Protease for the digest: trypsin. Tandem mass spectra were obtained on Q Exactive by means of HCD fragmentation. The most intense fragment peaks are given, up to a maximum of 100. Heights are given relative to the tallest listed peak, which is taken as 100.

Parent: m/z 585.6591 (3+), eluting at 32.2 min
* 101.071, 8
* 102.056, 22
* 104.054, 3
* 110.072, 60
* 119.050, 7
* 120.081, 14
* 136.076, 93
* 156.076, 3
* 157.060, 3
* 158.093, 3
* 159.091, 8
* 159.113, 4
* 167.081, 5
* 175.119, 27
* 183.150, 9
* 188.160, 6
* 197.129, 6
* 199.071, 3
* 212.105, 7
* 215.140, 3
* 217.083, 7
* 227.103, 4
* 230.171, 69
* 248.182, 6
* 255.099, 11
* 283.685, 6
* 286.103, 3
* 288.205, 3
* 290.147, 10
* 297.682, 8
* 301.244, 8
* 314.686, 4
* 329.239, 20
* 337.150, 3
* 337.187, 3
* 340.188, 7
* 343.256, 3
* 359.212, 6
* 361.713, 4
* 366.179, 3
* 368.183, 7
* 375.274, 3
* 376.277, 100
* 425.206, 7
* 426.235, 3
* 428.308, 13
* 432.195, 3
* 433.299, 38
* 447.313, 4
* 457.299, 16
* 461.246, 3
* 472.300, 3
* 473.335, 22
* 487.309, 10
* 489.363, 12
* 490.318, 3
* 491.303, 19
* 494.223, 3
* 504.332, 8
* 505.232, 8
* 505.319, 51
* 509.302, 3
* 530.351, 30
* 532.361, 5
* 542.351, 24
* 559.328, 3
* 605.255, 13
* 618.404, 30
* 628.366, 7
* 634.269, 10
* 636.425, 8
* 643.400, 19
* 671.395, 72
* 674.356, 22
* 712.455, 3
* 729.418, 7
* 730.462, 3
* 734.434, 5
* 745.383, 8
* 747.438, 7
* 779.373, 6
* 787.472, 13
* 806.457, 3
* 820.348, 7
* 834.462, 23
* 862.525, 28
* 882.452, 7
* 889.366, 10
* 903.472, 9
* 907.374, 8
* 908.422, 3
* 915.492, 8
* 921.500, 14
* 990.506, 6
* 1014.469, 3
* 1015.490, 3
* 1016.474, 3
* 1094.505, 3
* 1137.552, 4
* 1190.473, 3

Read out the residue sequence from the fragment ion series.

The precursor, m/z 585.6591 with charge state 3+, has neutral mass 1753.955 Da.

y series, C-terminal end first, starting from the mass of water plus a proton (19.018):
y1 376.277: +357.259 = K(+229.16)
y2 505.319: +129.042 = E
y3 618.404: +113.085 = L/I
The whole peptide (MH+) lies 1136.56 above the last y ion, matching an unresolved gap

The b series goes from the N-terminus, and its starting value is a proton (1.007):
b1 329.239: +328.232 = V with the terminal +229.16
b2 428.308: +99.069 = V
b3 542.351: +114.043 = N
b4 671.395: +129.044 = E
b5 834.462: +163.067 = Y

Across the two ladders, b 834.462 to the complement of y 618.404: 303.10 = an unresolved gap

The steps fix [TMT6plex]-VVNEY[303.10 Da]LEK[TMT6plex], where a mass stands for residues that they leave open. Mass does not tell L from I, so L stands for either.

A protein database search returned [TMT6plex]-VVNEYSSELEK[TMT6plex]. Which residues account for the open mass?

Gap 303.10 -> SSE (303.107)
Peptide mass: 1753.950 Da (calculated).

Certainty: 0.99
Matched peaks: 102.056 (Imm-E) | 136.076 (Imm-Y) | 230.171 (tag ion) | 301.244 (a1+) | 329.239 (b1+) | 376.277 (y1+) | 428.308 (b2+) | 487.309 (y2-H2O+) | 505.319 (y2+) | 542.351 (b3+) | 618.404 (y3+) | 643.400 (a4+) | 671.395 (b4+) | 834.462 (b5+) | 903.472 (b6-H2O+) | 990.506 (b7-H2O+)